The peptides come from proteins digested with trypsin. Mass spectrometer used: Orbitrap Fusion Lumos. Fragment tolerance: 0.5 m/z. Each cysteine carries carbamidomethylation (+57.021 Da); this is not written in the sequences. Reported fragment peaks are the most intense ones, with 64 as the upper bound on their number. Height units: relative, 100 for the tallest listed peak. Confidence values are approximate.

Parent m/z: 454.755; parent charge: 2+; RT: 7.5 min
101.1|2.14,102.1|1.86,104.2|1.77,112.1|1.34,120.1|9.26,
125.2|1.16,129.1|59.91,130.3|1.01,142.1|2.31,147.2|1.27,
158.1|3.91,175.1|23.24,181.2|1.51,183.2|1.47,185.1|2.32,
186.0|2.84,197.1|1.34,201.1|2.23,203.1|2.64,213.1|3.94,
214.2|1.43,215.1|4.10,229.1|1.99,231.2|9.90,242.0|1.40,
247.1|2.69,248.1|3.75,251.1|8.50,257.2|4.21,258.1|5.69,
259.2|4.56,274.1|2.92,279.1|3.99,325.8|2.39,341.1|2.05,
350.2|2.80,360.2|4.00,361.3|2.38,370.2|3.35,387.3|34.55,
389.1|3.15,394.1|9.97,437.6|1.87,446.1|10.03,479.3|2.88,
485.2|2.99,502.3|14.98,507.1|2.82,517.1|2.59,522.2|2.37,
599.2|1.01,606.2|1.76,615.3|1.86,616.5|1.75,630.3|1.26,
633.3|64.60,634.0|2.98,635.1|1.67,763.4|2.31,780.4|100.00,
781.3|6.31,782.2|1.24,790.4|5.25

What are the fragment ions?
175.1 y1 +R, 274.1 y2 +V, 387.3 y3 +L, 502.3 y4 +D, 633.3 y5 +M, 780.4 y6 +F, 522.2 b4, 158.1 y1-NH3, 257.2 y2-NH3, 370.2 y3-NH3, 485.2 y4-NH3, 763.4 y6-NH3, 258.1 b2-H2O, 389.1 b3-H2O, 101.1 a1, 248.1 a2, 120.1 immonium F, 781.3 y6 iso1

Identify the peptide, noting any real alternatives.
* KFMDLVR (confidence 0.99)

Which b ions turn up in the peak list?
b4.

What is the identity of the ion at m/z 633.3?
Ion y5 is the peak at m/z 633.3: the last 5 residues (MDLVR), charge 1+.

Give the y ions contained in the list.
y1, y2, y3, y4, y5 and y6.